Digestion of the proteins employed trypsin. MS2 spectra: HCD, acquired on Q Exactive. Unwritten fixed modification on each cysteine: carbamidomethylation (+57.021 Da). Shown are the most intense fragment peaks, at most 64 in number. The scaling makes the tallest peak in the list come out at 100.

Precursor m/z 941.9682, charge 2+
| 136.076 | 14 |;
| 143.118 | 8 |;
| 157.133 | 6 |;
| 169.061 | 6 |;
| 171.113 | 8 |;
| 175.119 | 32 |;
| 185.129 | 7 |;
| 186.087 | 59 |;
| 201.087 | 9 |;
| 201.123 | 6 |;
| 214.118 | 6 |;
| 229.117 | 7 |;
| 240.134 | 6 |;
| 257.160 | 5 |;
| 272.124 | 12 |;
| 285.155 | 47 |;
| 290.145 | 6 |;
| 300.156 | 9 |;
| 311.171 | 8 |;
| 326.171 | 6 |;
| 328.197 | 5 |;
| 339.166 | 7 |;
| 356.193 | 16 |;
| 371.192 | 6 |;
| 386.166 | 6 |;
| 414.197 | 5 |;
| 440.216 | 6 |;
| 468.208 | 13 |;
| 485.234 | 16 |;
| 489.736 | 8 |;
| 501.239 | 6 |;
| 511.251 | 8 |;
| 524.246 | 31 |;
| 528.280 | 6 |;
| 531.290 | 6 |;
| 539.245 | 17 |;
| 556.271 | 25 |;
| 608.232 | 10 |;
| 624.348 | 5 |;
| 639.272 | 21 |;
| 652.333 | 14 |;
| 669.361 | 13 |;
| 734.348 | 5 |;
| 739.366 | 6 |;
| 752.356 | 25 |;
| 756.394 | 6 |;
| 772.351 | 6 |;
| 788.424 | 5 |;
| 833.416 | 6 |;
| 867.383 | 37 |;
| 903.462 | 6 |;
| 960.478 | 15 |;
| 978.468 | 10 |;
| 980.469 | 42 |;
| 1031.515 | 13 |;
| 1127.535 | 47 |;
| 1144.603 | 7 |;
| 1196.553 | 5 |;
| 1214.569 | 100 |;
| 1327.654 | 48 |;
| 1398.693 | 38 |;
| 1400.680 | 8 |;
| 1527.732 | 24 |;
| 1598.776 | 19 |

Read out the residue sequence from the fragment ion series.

Precursor record: m/z 941.9682 | charge 2+ | neutral mass 1881.922 Da.

We read the y series from the C-terminus, starting from water plus a proton (19.018):
y1 175.119: +156.101 = R
y2 290.145: +115.026 = D
y4 524.246: +234.101 = a gap consistent with A + Y, or F + S, or H + P
y5 639.272: +115.026 = D
y6 752.356: +113.084 = L/I
y7 867.383: +115.027 = D
y8 980.469: +113.086 = L/I
y9 1127.535: +147.066 = F
y10 1214.569: +87.034 = S
y11 1327.654: +113.085 = L/I
y12 1398.693: +71.039 = A
y13 1527.732: +129.039 = E
y14 1598.776: +71.044 = A
MH+ exceeds the last y ion by 284.15, corresponding to a gap consistent with Q + R

The b ladder begins at 1.007 (a proton) and is read from the N-terminus:
b2 186.087: +185.080 = a gap consistent with A + N, or G + Q
b3 285.155: +99.068 = V
b4 356.193: +71.038 = A
b5 485.234: +129.041 = E
b6 556.271: +71.037 = A
b7 669.361: +113.090 = L/I
b8 756.394: +87.033 = S
b9 903.462: +147.068 = F

Reading, N- to C-terminus: [185.080]VAEALSFLDLD[234.101]DR (unresolved stretches are given as masses). L = Leu or Ile.

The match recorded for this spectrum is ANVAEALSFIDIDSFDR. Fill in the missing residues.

185.080: AN, 185.080 by calculation
234.101: SF, 234.100 by calculation
Whole peptide: calculated 1881.911 Da, measured 1881.922.

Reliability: 90%
Annotation:
143.118  internal-VA-CO
157.133  internal-AL-CO
169.061  b2-NH3
171.113  internal-VA
175.119  y1
185.129  internal-AL
186.087  b2
201.087  internal-AE
201.123  internal-LS
214.118  internal-NV
229.117  internal-ID
257.160  a3
272.124  internal-AEA
285.155  b3
290.145  y2
300.156  internal-VAE
328.197  a4
339.166  b4-NH3
356.193  b4
371.192  internal-VAEA
414.197  internal-NVAE
468.208  b5-NH3
485.234  b5
524.246  y4
528.280  a6
539.245  b6-NH3
556.271  b6
639.272  y5
652.333  b7-NH3
669.361  b7
734.348  y6-H2O
739.366  b8-NH3
752.356  y6
756.394  b8
867.383  y7
903.462  b9
980.469  y8
1127.535  y9
1196.553  y10-H2O
1214.569  y10
1327.654  y11
1398.693  y12
1527.732  y13
1598.776  y14